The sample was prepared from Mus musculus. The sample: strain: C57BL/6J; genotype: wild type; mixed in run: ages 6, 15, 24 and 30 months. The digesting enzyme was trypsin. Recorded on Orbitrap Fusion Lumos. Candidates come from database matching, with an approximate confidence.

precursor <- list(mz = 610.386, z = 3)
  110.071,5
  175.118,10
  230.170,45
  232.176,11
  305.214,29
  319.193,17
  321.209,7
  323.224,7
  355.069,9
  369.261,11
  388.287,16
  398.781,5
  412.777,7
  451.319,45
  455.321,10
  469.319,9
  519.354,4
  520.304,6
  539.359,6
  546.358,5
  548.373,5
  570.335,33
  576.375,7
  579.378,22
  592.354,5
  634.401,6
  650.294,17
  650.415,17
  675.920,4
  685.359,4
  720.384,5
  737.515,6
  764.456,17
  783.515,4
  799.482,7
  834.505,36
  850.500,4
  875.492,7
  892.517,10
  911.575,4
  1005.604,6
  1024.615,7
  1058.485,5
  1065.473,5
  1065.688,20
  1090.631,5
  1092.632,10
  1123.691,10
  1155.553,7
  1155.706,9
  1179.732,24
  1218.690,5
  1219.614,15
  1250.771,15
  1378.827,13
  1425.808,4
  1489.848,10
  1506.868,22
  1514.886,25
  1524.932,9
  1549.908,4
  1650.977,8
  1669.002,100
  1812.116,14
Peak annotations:
305.214 intact tag
369.261 b1^2
412.777 b2^2
451.319 y1
469.319 b3^2
579.378 y2
650.415 y3
737.515 b1
764.456 y4
875.492 y5-NH3
892.517 y5
1005.604 y6
1065.688 b4
1092.632 y7
1179.732 b5
1250.771 b6
1378.827 b7
Interpretation: [TMTpro]-K[TMTpro]SLQNAQK[TMTpro], near certain
Mods: a TMTpro tag on the N-terminus, a TMTpro tag on K1 and a TMTpro tag on K8 | Molecular formula: C62[13C]21H144N16[15N]6O22 | Intensity explained: 32% | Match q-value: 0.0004 | Taxon: Mus musculus | Observed mass: 1828.136 Da